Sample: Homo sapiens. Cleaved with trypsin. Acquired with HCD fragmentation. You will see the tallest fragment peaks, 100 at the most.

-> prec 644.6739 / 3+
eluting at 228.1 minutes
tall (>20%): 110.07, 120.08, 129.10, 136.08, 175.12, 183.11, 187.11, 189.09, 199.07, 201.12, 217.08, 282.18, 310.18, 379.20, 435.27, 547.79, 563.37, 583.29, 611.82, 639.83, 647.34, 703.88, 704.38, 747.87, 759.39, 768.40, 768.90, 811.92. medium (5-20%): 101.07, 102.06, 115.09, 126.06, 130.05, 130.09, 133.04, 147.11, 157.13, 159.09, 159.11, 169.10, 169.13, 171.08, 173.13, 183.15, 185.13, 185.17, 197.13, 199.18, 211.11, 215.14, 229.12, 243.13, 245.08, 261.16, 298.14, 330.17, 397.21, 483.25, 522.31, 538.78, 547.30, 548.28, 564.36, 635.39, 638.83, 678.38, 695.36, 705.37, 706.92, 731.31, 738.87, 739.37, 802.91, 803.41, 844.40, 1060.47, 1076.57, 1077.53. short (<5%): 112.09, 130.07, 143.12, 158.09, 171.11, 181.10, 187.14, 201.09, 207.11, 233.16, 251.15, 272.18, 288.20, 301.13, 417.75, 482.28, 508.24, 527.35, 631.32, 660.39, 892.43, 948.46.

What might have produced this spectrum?
(-17.03)-QVVSELAEC(+57.02)VRDFLRK
Estimated confidence: 99%

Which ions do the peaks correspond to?
704.38 y11²⁺+i; 811.92 y13²⁺; 703.88 y11²⁺; 647.34 y10²⁺; 129.10 y1-H2O; 120.08 F immonium; 183.11 a2; 563.37 y4; 310.18 b3; 768.90 y12²⁺+i; 768.40 y12²⁺; 611.82 y9²⁺; 759.39 y12-H2O²⁺; 379.20 b4-H2O; 282.18 y4²⁺; 803.41 y13-NH3²⁺; 695.36 y11-NH3²⁺; 102.06 E immonium; 547.30 y8²⁺; 397.21 b4; 147.11 y1; 130.09 y1-NH3; 211.11 b2; 330.17 int(SEL); 802.91 y13-H2O²⁺; 638.83 y10-NH3²⁺; 678.38 y5; 133.04 C(cam) immonium; 1076.57 y8-NH3; 101.07 Q immonium; 538.78 y8-NH3²⁺; 508.24 b5-H2O; 417.75 y6²⁺; 660.39 y5-H2O; 112.09 R-NH3 immonium

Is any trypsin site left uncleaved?
2 missed: after R11 and R15.

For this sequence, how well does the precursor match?
Expected m/z 644.6718; deviation +3.3 ppm.